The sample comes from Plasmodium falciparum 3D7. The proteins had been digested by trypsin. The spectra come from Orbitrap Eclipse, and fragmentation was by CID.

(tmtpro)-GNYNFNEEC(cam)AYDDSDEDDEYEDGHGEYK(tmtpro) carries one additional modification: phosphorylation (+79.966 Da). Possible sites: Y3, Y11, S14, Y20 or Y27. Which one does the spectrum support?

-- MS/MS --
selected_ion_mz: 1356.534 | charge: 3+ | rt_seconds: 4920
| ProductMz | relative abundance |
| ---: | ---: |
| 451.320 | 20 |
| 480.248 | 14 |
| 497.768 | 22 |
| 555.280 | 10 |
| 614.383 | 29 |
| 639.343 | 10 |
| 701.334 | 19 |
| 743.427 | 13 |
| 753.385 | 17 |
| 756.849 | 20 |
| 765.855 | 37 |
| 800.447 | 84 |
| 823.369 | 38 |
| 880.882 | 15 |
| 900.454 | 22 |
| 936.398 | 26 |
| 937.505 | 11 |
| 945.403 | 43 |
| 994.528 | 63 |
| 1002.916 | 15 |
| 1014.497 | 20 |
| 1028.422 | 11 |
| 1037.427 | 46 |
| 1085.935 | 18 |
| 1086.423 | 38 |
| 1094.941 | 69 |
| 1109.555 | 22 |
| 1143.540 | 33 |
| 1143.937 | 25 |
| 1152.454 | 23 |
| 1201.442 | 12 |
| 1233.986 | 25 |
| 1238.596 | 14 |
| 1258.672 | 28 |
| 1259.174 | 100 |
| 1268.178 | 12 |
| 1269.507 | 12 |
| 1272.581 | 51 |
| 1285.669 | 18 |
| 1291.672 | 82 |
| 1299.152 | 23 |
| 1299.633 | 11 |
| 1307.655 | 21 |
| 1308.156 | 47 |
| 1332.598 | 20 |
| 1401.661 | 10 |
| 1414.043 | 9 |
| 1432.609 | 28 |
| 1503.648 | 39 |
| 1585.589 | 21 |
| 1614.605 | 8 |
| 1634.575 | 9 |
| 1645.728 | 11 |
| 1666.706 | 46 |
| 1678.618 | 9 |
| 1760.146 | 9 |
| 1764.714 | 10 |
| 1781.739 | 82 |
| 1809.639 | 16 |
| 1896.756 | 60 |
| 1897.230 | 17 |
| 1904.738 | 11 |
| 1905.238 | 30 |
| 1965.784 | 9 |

Site assignment: S14 ((tmtpro)-GNYNFNEEC(cam)AYDDS(ph)DEDDEYEDGHGEYK(tmtpro)). The ion evidence from b11 at 1666.706, b12 at 1781.739 and b13 at 1896.756 matches a modified S14 and not a modification on Y11. Take y10^2+ at 765.855, y11^2+ at 823.369 and y13^2+ at 945.403: this evidence fits S14 and not Y20. Evidence: b8 at 1272.581, b12 at 1781.739 and b13 at 1896.756. Fits S14. Does not fit Y3.

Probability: 99%
Fragment assignments: y1 451.320; y6^2+ 497.768; y7^2+ 555.280; y2 614.383; b3 639.343; y9^2+ 701.334; y3 743.427; b4 753.385; y10-H2O^2+ 756.849; y10^2+ 765.855; y4 800.447; y11^2+ 823.369; y12^2+ 880.882; b5 900.454; y13-H2O^2+ 936.398; y5 937.505; y13^2+ 945.403; y6 994.528; y14^2+ 1002.916; b6 1014.497; y15-H3PO4^2+ 1037.427; y15^2+ 1086.423; y16-H3PO4^2+ 1094.941; y7 1109.555; b7 1143.540; y16^2+ 1143.937; y17-H3PO4^2+ 1152.454; y17^2+ 1201.442; y18-H3PO4^2+ 1233.986; y8 1238.596; y19-H3PO4^2+ 1269.507; b8 1272.581; y9 1401.661; y21-H3PO4^2+ 1414.043; b9 1432.609; b10 1503.648; b24-H3PO4^2+ 1585.589; b24^2+ 1634.575; y11 1645.728; b11 1666.706; b26-H3PO4^2+ 1678.618; b27-H3PO4^2+ 1760.146; b12-NH3 1764.714; b12 1781.739; b13 1896.756; b14-H3PO4 1965.784